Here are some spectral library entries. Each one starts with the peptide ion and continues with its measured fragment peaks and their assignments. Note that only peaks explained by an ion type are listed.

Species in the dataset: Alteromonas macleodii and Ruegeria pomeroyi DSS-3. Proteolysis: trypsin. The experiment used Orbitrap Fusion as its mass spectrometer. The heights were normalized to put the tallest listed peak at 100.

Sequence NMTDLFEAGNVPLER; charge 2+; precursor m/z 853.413
mz=175.12 | rel_int=39 | ann=y1
mz=201.12 | rel_int=8 | ann=internal DL-CO
mz=217.08 | rel_int=10 | ann=internal TD
mz=218.10 | rel_int=41 | ann=a2
mz=229.06 | rel_int=11 | ann=b2-NH3
mz=229.12 | rel_int=6 | ann=internal DL
mz=246.09 | rel_int=53 | ann=b2
mz=277.12 | rel_int=6 | ann=internal FE
mz=329.13 | rel_int=8 | ann=b3-H2O
mz=330.11 | rel_int=8 | ann=b3-NH3
mz=330.16 | rel_int=11 | ann=internal TDL
mz=347.14 | rel_int=11 | ann=b3
mz=444.15 | rel_int=11 | ann=b4-H2O
mz=445.13 | rel_int=7 | ann=b4-NH3
mz=462.16 | rel_int=26 | ann=b4
mz=497.27 | rel_int=20 | ann=y4-NH3
mz=514.30 | rel_int=100 | ann=y4
mz=547.25 | rel_int=6 | ann=a5
mz=575.25 | rel_int=11 | ann=b5
mz=613.37 | rel_int=16 | ann=y5
mz=727.41 | rel_int=13 | ann=y6
mz=784.43 | rel_int=60 | ann=y7
mz=855.47 | rel_int=73 | ann=y8
mz=966.49 | rel_int=8 | ann=y9-H2O
mz=984.51 | rel_int=73 | ann=y9
mz=1131.58 | rel_int=99 | ann=y10
mz=1244.67 | rel_int=31 | ann=y11
mz=1359.69 | rel_int=35 | ann=y12
mz=1460.74 | rel_int=33 | ann=y13
Certainty: very high, 99%

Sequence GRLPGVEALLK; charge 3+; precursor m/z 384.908
mz=155.08 | rel_int=9 | ann=internal PG
mz=157.10 | rel_int=1 | ann=internal GV
mz=157.13 | rel_int=8 | ann=internal AL-CO
mz=173.09 | rel_int=6 | ann=internal EA-CO
mz=183.08 | rel_int=5 | ann=internal EA-H2O
mz=185.13 | rel_int=9 | ann=internal AL
mz=197.10 | rel_int=19 | ann=b2-NH3
mz=199.18 | rel_int=5 | ann=internal LL-CO
mz=201.09 | rel_int=20 | ann=internal EA
mz=201.12 | rel_int=8 | ann=internal VE-CO
mz=211.14 | rel_int=1 | ann=internal LP
mz=214.13 | rel_int=24 | ann=b2
mz=227.18 | rel_int=2 | ann=internal LL
mz=229.12 | rel_int=2 | ann=internal VE
mz=242.19 | rel_int=5 | ann=y2-H2O
mz=260.20 | rel_int=33 | ann=y2
mz=290.68 | rel_int=1 | ann=b6(2+)
mz=296.16 | rel_int=7 | ann=internal EAL-H2O
mz=298.21 | rel_int=1 | ann=internal ALL
mz=299.22 | rel_int=11 | ann=a3
mz=310.19 | rel_int=2 | ann=b3-NH3
mz=314.17 | rel_int=16 | ann=internal EAL
mz=327.21 | rel_int=23 | ann=b3
mz=357.18 | rel_int=2 | ann=internal GVEA
mz=373.28 | rel_int=11 | ann=y3
mz=444.32 | rel_int=22 | ann=y4
mz=453.29 | rel_int=23 | ann=a5
mz=481.29 | rel_int=100 | ann=b5
mz=552.36 | rel_int=28 | ann=a6
mz=555.35 | rel_int=10 | ann=y5-H2O
mz=573.36 | rel_int=22 | ann=y5
mz=580.36 | rel_int=17 | ann=b6
mz=672.43 | rel_int=2 | ann=y6
mz=681.40 | rel_int=1 | ann=a7
mz=709.40 | rel_int=5 | ann=b7
mz=729.45 | rel_int=2 | ann=y7
Certainty: very high, 99%

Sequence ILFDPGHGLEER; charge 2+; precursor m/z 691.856
mz=155.08 | rel_int=4 | ann=internal PG
mz=158.09 | rel_int=6 | ann=y1-NH3
mz=171.11 | rel_int=5 | ann=internal GL
mz=175.12 | rel_int=26 | ann=y1
mz=199.18 | rel_int=49 | ann=a2
mz=227.17 | rel_int=35 | ann=b2
mz=263.10 | rel_int=5 | ann=internal FD
mz=292.14 | rel_int=4 | ann=internal PGH
mz=304.16 | rel_int=14 | ann=y2
mz=370.69 | rel_int=18 | ann=y6(2+)
mz=376.19 | rel_int=8 | ann=internal LFD
mz=399.20 | rel_int=5 | ann=y7(2+)
mz=438.72 | rel_int=8 | ann=y8-H2O(2+)
mz=447.72 | rel_int=67 | ann=y8(2+)
mz=505.24 | rel_int=8 | ann=y9(2+)
mz=578.77 | rel_int=9 | ann=y10(2+)
mz=603.31 | rel_int=20 | ann=y5
mz=635.31 | rel_int=8 | ann=y11(2+)
mz=740.37 | rel_int=8 | ann=y6
mz=780.36 | rel_int=4 | ann=y7-NH3
mz=797.39 | rel_int=11 | ann=y7
mz=877.42 | rel_int=4 | ann=y8-NH3
mz=894.44 | rel_int=100 | ann=y8
mz=1009.47 | rel_int=13 | ann=y9
mz=1156.54 | rel_int=14 | ann=y10
Certainty: very high, 99%

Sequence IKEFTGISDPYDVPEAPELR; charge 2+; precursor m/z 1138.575
mz=175.12 | rel_int=13 | ann=y1
mz=240.13 | rel_int=3 | ann=internal KE-H2O
mz=242.19 | rel_int=11 | ann=b2
mz=258.14 | rel_int=3 | ann=internal KE
mz=277.12 | rel_int=3 | ann=internal EF
mz=288.20 | rel_int=18 | ann=y2
mz=298.14 | rel_int=2 | ann=internal PEA
mz=353.22 | rel_int=5 | ann=b3-H2O
mz=371.23 | rel_int=11 | ann=b3
mz=376.15 | rel_int=2 | ann=internal DPY
mz=405.21 | rel_int=3 | ann=internal KEF
mz=490.30 | rel_int=3 | ann=a4
mz=514.30 | rel_int=20 | ann=y4
mz=518.29 | rel_int=3 | ann=b4
mz=585.34 | rel_int=24 | ann=y5
mz=619.34 | rel_int=3 | ann=b5
mz=676.37 | rel_int=12 | ann=b6
mz=761.45 | rel_int=3 | ann=a7
mz=789.45 | rel_int=12 | ann=b7
mz=811.43 | rel_int=60 | ann=y7
mz=876.48 | rel_int=2 | ann=b8
mz=910.50 | rel_int=52 | ann=y8
mz=973.50 | rel_int=5 | ann=b9-H2O
mz=991.51 | rel_int=21 | ann=b9
mz=1025.52 | rel_int=8 | ann=y9
mz=1082.03 | rel_int=2 | ann=y19(2+)
mz=1129.58 | rel_int=5 | ann=prec-H2O(2+)
mz=1285.64 | rel_int=100 | ann=y11
mz=1366.67 | rel_int=9 | ann=b12
mz=1400.67 | rel_int=9 | ann=y12
mz=1465.72 | rel_int=8 | ann=b13
mz=1487.70 | rel_int=28 | ann=y13
mz=1488.70 | rel_int=32 | ann=y13 M+1
mz=1600.79 | rel_int=2 | ann=y14
mz=1657.79 | rel_int=15 | ann=y15
mz=1658.81 | rel_int=17 | ann=y15 M+1
mz=1758.87 | rel_int=11 | ann=y16
mz=1905.91 | rel_int=3 | ann=y17
mz=2034.95 | rel_int=5 | ann=y18
Certainty: very high, 99%

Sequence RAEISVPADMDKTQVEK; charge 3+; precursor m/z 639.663
mz=258.14 | rel_int=15 | ann=y2-H2O
mz=276.15 | rel_int=11 | ann=y2
mz=284.12 | rel_int=29 | ann=internal PAD
mz=357.18 | rel_int=12 | ann=b3
mz=375.22 | rel_int=8 | ann=y3
mz=470.27 | rel_int=13 | ann=b4
mz=489.75 | rel_int=8 | ann=y8(2+)
mz=530.19 | rel_int=8 | ann=internal PADMD
mz=539.29 | rel_int=34 | ann=b5-H2O
mz=547.27 | rel_int=8 | ann=y9(2+)
mz=557.30 | rel_int=57 | ann=b5
mz=604.33 | rel_int=15 | ann=y5
mz=628.38 | rel_int=66 | ann=a6
mz=631.31 | rel_int=32 | ann=y11(2+)
mz=656.37 | rel_int=100 | ann=b6
mz=732.42 | rel_int=12 | ann=y6
mz=847.45 | rel_int=15 | ann=y7
mz=939.49 | rel_int=25 | ann=b9
mz=978.50 | rel_int=11 | ann=y8
mz=1093.52 | rel_int=12 | ann=y9
mz=1164.55 | rel_int=10 | ann=y10
mz=1185.56 | rel_int=10 | ann=b11
mz=1261.61 | rel_int=20 | ann=y11
Certainty: very high, 99%